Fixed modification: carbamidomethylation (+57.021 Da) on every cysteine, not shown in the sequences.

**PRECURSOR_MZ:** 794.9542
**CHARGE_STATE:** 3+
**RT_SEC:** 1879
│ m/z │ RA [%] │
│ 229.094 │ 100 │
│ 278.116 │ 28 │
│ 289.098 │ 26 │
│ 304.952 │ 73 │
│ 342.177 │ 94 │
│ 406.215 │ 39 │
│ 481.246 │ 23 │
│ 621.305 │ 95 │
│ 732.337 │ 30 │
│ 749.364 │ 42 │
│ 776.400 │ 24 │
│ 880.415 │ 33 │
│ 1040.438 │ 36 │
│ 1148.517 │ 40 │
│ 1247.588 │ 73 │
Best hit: YNCDDGSDQCQCMQSQCVK
Confidence: 90%
Other contenders: nothing close
Modified residues: only the fixed ones | Molecular formula: C89H139N29O38S5 | Explained intensity: 44% | Taxon: Dreissena polymorpha | Neutral mass: 2381.841 Da
Peak annotations: 621.305 y5, 749.364 y6, 406.215 y3, 1040.438 y8, 880.415 y7, 732.337 y6-NH3, 278.116 b2, 289.098 internal QC

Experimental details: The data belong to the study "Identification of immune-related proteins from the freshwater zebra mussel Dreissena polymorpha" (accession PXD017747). The sample was taken from Dreissena polymorpha. The digesting enzyme was trypsin. The instrument in this experiment was Q Exactive HF.